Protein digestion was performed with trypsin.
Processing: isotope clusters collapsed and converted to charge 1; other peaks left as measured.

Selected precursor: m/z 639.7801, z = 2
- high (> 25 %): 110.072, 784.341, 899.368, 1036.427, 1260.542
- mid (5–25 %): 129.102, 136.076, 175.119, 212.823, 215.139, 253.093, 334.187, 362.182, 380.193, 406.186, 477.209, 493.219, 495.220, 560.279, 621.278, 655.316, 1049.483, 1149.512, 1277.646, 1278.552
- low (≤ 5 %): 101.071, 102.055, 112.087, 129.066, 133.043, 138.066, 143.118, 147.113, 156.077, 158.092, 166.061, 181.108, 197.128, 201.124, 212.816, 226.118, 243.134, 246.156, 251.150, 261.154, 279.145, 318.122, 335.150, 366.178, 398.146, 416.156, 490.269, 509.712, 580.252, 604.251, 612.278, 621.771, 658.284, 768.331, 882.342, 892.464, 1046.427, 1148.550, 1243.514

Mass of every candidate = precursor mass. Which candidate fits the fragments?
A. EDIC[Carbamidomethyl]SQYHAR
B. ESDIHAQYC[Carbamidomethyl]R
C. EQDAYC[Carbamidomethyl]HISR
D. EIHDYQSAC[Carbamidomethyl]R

Answer: D (EIHDYQSAC[Carbamidomethyl]R). b and y ions matched in the spectrum: 3 for A, 3 for B, 2 for C and 13 for D.

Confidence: confident
Peak assignments: 101.071 is immonium Q, 102.055 is a1, 110.072 is immonium H, 112.087 is immonium R-NH3, 133.043 is immonium C(cam), 136.076 is immonium Y, 158.092 is y1-NH3, 175.119 is y1, 215.139 is a2, 243.134 is b2, 251.150 is internal-IH, 253.093 is internal-HD, 318.122 is y2-NH3, 335.150 is y2, 362.182 is b3-H2O, 366.178 is internal-IHD, 380.193 is b3, 406.186 is y3, 416.156 is internal-HDY, 477.209 is b4-H2O, 493.219 is y4, 495.220 is b4, 509.712 is y8-H2O 2+, 604.251 is y5-NH3, 621.278 is y5, 658.284 is b5, 768.331 is b6-H2O, 784.341 is y6, 882.342 is y7-NH3, 899.368 is y7, 1036.427 is y8, 1149.512 is y9, 1278.552 is p